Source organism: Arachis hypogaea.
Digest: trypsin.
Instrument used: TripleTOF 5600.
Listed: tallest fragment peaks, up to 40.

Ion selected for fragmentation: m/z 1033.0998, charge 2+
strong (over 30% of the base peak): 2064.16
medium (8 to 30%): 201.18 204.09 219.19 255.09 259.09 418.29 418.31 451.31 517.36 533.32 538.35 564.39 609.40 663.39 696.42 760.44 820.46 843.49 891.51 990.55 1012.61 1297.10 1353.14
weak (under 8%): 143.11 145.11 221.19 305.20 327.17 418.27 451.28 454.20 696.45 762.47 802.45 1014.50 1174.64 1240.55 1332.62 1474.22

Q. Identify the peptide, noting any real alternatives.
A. (+304.21)-LVNEVMALPDDLK(+304.21)
Posterior probability: 99%

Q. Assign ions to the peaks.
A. 418.29 b1, 451.31 y1, 517.36 b2, 564.39 y2, 760.44 b4, 891.51 y5, 990.55 b6

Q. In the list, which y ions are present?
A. y1, y2 and y5.

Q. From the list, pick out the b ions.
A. b1, b2, b4 and b6.